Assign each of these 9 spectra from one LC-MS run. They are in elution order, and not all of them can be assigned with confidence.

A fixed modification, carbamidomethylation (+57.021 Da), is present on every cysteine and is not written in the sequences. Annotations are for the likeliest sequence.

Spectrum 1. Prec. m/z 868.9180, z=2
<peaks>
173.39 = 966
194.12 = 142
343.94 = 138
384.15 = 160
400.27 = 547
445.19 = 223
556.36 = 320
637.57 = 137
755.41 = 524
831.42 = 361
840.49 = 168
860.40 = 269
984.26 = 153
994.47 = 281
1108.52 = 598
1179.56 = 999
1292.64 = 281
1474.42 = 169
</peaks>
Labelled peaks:
m/z 400.27: y3 +PKR
m/z 556.36: y5 +GV
m/z 831.42: y7 +CD
m/z 994.47: y8 +Y
m/z 1108.52: y9 +N
m/z 1179.56: y10 +A
m/z 1292.64: y11 +L
m/z 445.19: b4
m/z 860.40: p-NH3²⁺
Rank 1: IDDTLANYCDGVPKR (confidence 99%)
Cleavages seen: 7 of 14
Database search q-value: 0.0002
Residues whose order the peaks leave open: I1-T4, C9-D10, G11-V12, P13-R15

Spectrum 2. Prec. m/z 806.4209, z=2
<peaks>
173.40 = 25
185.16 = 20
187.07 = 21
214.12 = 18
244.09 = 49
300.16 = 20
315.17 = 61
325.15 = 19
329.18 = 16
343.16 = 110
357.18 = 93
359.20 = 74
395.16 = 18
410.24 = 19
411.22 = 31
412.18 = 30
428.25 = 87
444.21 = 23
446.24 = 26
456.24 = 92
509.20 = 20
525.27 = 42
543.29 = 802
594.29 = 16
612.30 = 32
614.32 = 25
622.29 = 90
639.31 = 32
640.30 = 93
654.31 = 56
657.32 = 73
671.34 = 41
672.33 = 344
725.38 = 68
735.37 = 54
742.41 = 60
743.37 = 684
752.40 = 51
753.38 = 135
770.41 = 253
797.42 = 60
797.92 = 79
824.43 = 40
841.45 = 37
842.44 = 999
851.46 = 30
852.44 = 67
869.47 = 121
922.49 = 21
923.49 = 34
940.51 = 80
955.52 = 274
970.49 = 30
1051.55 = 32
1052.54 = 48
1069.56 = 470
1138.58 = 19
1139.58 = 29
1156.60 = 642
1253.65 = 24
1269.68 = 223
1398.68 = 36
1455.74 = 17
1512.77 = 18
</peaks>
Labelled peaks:
m/z 359.20: y3 +PSR
m/z 446.24: y4 +S
m/z 543.29: y5 +P
m/z 672.33: y6 +E
m/z 743.37: y7 +A
m/z 842.44: y8 +V
m/z 955.52: y9 +I
m/z 1156.60: y11 +SN
m/z 1269.68: y12 +L
m/z 1455.74: y14 +GE
m/z 1512.77: y15 +G
m/z 214.12: b3 +VGG
m/z 343.16: b4 +E
m/z 456.24: b5 +L
m/z 657.32: b7 +SN
m/z 770.41: b8 +I
m/z 869.47: b9 +V
m/z 940.51: b10 +A
m/z 1069.56: b11 +E
m/z 1253.65: b13 +PS
m/z 824.43: y8-H2O
m/z 1138.58: y11-H2O
m/z 1139.58: y11-NH3
m/z 325.15: b4-H2O
m/z 525.27: b6-H2O
m/z 639.31: b7-H2O
m/z 640.30: b7-NH3
m/z 752.40: b8-H2O
m/z 753.38: b8-NH3
m/z 851.46: b9-H2O
m/z 852.44: b9-NH3
m/z 922.49: b10-H2O
m/z 923.49: b10-NH3
m/z 1051.55: b11-H2O
m/z 1052.54: b11-NH3
m/z 315.17: a4
m/z 428.25: a5
m/z 742.41: a8
m/z 797.42: p-H2O²⁺
m/z 797.92: p-NH3²⁺
m/z 187.07: int(GE)
m/z 244.09: int(GGE)
m/z 300.16: int(GEL)
m/z 357.18: int(GGEL)
m/z 444.21: int(ELSN)
Rank 1: VGGELSNIVAEPSPSR (confidence 99%)
Cleavages seen: 12 of 15
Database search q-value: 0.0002
Residues whose order the peaks leave open: S6-N7, P14-R16

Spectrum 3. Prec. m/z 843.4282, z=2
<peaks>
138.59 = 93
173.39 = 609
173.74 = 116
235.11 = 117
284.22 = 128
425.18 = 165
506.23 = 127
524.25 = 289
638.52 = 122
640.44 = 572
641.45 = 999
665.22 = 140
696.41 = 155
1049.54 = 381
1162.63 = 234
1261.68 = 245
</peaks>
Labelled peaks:
m/z 1049.54: y10
m/z 1162.63: y11 +L
m/z 1261.68: y12 +V
m/z 425.18: b4
m/z 524.25: b5 +V
m/z 506.23: b5-H2O
Rank 1: TDHAVLGEEIAFQGAK (confidence 60%)

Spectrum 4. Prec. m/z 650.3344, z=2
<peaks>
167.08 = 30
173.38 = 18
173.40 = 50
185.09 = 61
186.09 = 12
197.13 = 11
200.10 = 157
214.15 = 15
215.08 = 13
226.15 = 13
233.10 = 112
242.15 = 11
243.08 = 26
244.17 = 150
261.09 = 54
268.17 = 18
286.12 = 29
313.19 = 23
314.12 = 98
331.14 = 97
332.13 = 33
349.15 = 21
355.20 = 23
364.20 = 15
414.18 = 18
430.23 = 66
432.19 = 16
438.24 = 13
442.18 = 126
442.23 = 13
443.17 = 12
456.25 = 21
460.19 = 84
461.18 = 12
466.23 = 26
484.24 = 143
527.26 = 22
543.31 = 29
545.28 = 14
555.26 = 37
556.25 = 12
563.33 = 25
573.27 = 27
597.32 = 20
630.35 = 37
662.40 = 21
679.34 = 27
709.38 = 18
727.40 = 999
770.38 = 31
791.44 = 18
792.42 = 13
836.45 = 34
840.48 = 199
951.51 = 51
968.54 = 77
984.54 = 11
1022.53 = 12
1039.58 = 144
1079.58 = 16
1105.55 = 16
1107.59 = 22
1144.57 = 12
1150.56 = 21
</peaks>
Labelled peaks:
m/z 244.17: y2 +PK
m/z 430.23: y4 +GE
m/z 543.31: y5 +I
m/z 630.35: y6 +S
m/z 727.40: y7 +P
m/z 364.20: y7²⁺
m/z 840.48: y8 +I
m/z 968.54: y9 +Q
m/z 1039.58: y10 +A
m/z 261.09: b2 +EM
m/z 332.13: b3 +A
m/z 460.19: b4 +Q
m/z 573.27: b5 +I
m/z 226.15: y2-H2O
m/z 355.20: y3-H2O
m/z 951.51: y9-NH3
m/z 243.08: b2-H2O
m/z 314.12: b3-H2O
m/z 442.18: b4-H2O
m/z 555.26: b5-H2O
m/z 556.25: b5-NH3
m/z 233.10: a2
m/z 432.19: a4
m/z 167.08: int(PS-H2O)
m/z 185.09: int(PS)
m/z 200.10: int(AQ)
m/z 214.15: int(QI-CO)
m/z 242.15: int(QI)
m/z 313.19: int(AQI)
m/z 331.14: int(MAQ)
m/z 484.24: int(PSIGE)
Rank 1: EMAQIPSIGEPK (confidence 99%)
Cleavages seen: 8 of 11
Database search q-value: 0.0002
Residues whose order the peaks leave open: E1-M2, G9-E10, P11-K12

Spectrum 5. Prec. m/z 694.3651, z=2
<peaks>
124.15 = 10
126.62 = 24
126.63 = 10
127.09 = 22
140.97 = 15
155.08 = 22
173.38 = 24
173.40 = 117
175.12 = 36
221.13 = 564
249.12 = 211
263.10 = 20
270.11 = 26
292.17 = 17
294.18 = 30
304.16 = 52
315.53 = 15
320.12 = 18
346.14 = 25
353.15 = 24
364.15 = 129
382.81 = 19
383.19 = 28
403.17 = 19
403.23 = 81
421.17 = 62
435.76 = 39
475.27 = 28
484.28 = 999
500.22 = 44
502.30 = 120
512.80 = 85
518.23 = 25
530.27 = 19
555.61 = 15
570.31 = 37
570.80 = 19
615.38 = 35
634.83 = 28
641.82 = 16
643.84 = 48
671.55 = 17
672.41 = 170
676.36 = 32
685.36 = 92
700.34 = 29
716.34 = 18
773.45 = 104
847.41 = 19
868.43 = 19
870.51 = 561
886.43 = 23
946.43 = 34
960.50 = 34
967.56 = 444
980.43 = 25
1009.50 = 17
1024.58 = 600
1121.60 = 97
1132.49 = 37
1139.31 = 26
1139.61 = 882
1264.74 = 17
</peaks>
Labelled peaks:
m/z 175.12: y1 +R
m/z 304.16: y2 +E
m/z 403.23: y3 +V
m/z 502.30: y4 +V
m/z 615.38: y5 +I
m/z 672.41: y6 +G
m/z 773.45: y7 +T
m/z 870.51: y8 +P
m/z 435.76: y8²⁺
m/z 967.56: y9 +P
m/z 484.28: y9²⁺
m/z 1024.58: y10 +G
m/z 512.80: y10²⁺
m/z 1139.61: y11 +D
m/z 570.31: y11²⁺
m/z 643.84: y12²⁺ +F
m/z 249.12: b2 +TF
m/z 364.15: b3 +D
m/z 421.17: b4 +G
m/z 518.23: b5 +P
m/z 886.43: b9
m/z 475.27: y9-H2O²⁺
m/z 1121.60: y11-H2O
m/z 634.83: y12-H2O²⁺
m/z 346.14: b3-H2O
m/z 500.22: b5-H2O
m/z 221.13: a2
m/z 685.36: p-H2O²⁺
m/z 127.09: int(GP-CO)
m/z 155.08: int(GP)
m/z 263.10: int(FD)
m/z 270.11: int(DGP)
m/z 320.12: int(FDG)
Rank 1: TFDGPPTGIVVER (confidence 99%)
Cleavages seen: 12 of 12
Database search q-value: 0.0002
Residues whose order the peaks leave open: none

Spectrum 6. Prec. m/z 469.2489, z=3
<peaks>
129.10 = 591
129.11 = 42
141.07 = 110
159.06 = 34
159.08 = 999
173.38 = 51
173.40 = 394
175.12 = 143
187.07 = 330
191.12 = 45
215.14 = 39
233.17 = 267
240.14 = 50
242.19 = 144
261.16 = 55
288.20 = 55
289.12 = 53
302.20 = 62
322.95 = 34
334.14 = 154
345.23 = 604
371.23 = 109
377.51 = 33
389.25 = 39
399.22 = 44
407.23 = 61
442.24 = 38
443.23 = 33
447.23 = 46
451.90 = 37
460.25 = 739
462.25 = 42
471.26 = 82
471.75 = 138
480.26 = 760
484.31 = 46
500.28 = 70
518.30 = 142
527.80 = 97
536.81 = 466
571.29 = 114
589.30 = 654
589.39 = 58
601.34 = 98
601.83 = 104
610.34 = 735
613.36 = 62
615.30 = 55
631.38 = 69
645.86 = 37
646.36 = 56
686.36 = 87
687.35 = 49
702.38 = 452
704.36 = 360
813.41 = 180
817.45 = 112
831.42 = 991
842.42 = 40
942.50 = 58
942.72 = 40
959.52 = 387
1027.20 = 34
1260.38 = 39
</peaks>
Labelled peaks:
m/z 175.12: y1 +R
m/z 288.20: y2 +I
m/z 345.23: y3 +G
m/z 460.25: y4 +D
m/z 589.30: y5 +E
m/z 702.38: y6 +I
m/z 831.42: y7 +E
m/z 959.52: y8 +K
m/z 480.26: y8²⁺
m/z 536.81: y9²⁺ +L
m/z 610.34: y10²⁺ +F
m/z 407.23: y10³⁺
m/z 645.86: y11²⁺ +A
m/z 187.07: b2 +DA
m/z 334.14: b3 +F
m/z 447.23: b4 +L
m/z 704.36: b6 +KE
m/z 817.45: b7 +I
m/z 571.29: y5-H2O
m/z 813.41: y7-H2O
m/z 942.50: y8-NH3
m/z 471.26: y8-H2O²⁺
m/z 471.75: y8-NH3²⁺
m/z 527.80: y9-H2O²⁺
m/z 601.34: y10-H2O²⁺
m/z 686.36: b6-H2O
m/z 159.08: a2
m/z 233.17: int(FL-CO)
m/z 242.19: int(LK)
m/z 261.16: int(FL)
m/z 371.23: int(LKE)
m/z 484.31: int(LKEI)
m/z 518.30: int(FLKE)
m/z 129.11: imm. R
m/z 601.83: y10-H2O²⁺ M+1
m/z 646.36: y11²⁺ M+1
Rank 1: DAFLKEIEDGIR (confidence 99%)
Cleavages seen: 11 of 11
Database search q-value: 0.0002
Residues whose order the peaks leave open: none

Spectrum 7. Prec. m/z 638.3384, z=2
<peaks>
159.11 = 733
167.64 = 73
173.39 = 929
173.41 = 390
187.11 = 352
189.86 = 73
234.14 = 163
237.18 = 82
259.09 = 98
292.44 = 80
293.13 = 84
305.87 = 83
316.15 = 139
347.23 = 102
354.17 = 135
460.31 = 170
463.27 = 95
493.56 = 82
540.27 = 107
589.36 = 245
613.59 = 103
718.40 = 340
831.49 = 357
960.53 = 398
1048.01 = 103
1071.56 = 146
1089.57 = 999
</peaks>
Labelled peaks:
m/z 234.14: y2 +SK
m/z 347.23: y3 +L
m/z 460.31: y4 +L
m/z 589.36: y5 +E
m/z 718.40: y6 +E
m/z 831.49: y7 +L
m/z 960.53: y8 +E
m/z 1089.57: y9 +E
m/z 187.11: b2 +SV
m/z 316.15: b3 +E
m/z 1071.56: y9-H2O
m/z 540.27: b5-H2O
m/z 159.11: a2
m/z 259.09: int(EE)
Rank 1: SVEELEELLSK (confidence 99%)
Cleavages seen: 8 of 10
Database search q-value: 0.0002
Residues whose order the peaks leave open: S1-V2, S10-K11

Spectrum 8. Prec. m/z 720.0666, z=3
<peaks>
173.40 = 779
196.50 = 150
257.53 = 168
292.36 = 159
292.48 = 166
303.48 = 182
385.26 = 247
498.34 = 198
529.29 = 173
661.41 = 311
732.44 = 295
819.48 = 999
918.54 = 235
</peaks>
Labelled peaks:
m/z 385.26: y3 +LPR
m/z 498.34: y4 +I
m/z 661.41: y5 +Y
m/z 732.44: y6 +A
m/z 819.48: y7 +S
m/z 918.54: y8 +V
Rank 1: GNDGLLLIAASNTVSAYILPR (confidence 90%)
Cleavages seen: 6 of 20
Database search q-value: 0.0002
Residues whose order the peaks leave open: G1-T13, L19-R21

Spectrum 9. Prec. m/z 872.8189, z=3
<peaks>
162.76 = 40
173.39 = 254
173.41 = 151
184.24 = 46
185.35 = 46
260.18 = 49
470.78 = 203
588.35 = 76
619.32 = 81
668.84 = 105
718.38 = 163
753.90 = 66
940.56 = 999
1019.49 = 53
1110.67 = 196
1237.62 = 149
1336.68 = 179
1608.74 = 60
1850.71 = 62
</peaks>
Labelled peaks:
m/z 588.35: y5
m/z 940.56: y9
m/z 470.78: y9²⁺
m/z 1110.67: y11 +GI
m/z 1019.49: b10
m/z 1237.62: b12 +FA
m/z 1336.68: b13 +V
Rank 1: VASGALEYLDFAVVAGIPAALATLQR (confidence 60%)

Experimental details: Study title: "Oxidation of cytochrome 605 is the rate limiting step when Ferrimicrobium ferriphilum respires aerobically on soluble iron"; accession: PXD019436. Taxon: Ferrimicrobium acidiphilum DSM 19497. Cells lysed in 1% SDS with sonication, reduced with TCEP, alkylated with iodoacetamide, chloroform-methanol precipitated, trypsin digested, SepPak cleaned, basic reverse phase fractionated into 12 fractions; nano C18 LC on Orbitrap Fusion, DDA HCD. Sample conditions: run type: fraction series; strain: DSM 19497; material: cells; fraction: basic reverse phase fraction 07. Protein digestion was performed with trypsin. Instrument = Orbitrap Fusion; fragmentation = HCD.